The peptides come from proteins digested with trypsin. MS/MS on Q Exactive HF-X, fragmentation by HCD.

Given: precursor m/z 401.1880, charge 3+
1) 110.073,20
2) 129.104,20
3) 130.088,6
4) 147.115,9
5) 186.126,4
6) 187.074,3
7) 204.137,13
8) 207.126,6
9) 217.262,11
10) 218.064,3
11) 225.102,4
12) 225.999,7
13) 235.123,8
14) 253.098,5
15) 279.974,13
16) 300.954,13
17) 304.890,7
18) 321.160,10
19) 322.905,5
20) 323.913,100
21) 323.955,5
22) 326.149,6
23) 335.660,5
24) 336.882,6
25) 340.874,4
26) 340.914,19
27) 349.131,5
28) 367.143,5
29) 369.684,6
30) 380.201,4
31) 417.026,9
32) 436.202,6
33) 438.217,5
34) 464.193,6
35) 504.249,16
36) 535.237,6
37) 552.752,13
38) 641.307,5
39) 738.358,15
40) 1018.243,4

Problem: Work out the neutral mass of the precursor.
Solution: M = (m/z − 1.00728) × 3 = 1200.542 Da.

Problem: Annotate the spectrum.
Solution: {"110.073": "immonium H", "129.104": "y1-H2O", "130.088": "y1-NH3", "147.115": "y1", "186.126": "y2-H2O", "204.137": "y2", "321.160": "y7^2+", "367.143": "int. NDH", "369.684": "y8^2+", "436.202": "a4", "438.217": "y9^2+", "464.193": "b4", "504.249": "y6", "535.237": "int. PHGGGE", "552.752": "y11^2+", "641.307": "y7", "738.358": "y8"}

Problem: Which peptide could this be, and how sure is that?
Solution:
- PNDHPHGGGEGK, 99%

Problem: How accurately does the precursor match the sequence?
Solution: The calculated m/z equals 401.1830; accordingly, the error equals +12.4 ppm.

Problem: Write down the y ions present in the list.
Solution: y1, y2, y6, y7, y8, y9 and y11.

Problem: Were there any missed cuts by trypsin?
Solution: It has none.